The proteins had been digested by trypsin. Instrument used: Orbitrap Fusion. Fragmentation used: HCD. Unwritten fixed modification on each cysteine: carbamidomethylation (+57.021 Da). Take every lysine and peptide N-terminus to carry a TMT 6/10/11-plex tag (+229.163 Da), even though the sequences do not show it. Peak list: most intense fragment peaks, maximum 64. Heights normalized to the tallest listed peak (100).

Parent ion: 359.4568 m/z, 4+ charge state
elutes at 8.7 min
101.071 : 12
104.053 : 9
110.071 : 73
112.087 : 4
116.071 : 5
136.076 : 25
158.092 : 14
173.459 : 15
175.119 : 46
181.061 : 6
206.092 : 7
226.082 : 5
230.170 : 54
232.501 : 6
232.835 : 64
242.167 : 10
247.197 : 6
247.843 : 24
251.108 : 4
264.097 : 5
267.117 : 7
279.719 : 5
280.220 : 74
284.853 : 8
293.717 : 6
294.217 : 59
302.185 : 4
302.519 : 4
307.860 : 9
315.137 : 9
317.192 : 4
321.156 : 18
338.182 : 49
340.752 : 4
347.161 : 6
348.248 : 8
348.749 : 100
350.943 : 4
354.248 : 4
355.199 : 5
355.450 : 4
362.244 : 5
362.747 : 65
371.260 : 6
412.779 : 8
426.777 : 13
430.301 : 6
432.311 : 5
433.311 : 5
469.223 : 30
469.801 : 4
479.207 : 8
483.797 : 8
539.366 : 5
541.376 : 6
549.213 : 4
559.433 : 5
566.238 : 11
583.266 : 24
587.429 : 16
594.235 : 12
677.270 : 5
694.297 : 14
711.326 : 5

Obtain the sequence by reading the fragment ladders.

The precursor has m/z 359.4568 and charge 4+, which gives a neutral mass of 1433.798 Da.

The y ions, taken from the C-terminus, build up from water plus a proton (19.018):
y1 175.119: +156.101 = R
y2 338.182: +163.063 = Y
y3 469.223: +131.041 = M
y4 583.266: +114.043 = N
y5 711.326: +128.060 = Q
Subtract the last y ion from the whole peptide (MH+): 723.48 = maybe H + K(+229.16), after taking off the terminal +229.16; order not shown

These steps get as far as (723.48 Da)QNMYR, leaving the gaps open.

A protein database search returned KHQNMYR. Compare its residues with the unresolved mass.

(tmt)-K(tmt)H accounts for the 723.48 gap (calc. 723.480).
The peptide's calculated mass is 1433.797 Da.

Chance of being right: 99%
Peak assignments: 110.07 imm(H) | 362.75 b_2++ | 294.22 b_1++ | 230.17 tag ion | 338.18 y_2 | 175.12 y_1 | 469.22 y_3 | 136.08 imm(Y) | 583.27 y_4 | 321.16 y_2-NH3 | 587.43 b_1 | 694.30 y_5-NH3 | 158.09 y_1-NH3 | 426.78 b_3++ | 101.07 imm(Q) | 566.24 y_4-NH3 | 242.17 b_2+++ | 104.05 imm(M) | 284.85 b_3+++ | 483.80 b_4++ | 559.43 a_1 | 711.33 y_5 | 355.20 precursor-NH3++++ | 355.45 precursor-NH3++++ iso1 | 112.09 imm(R-NH3)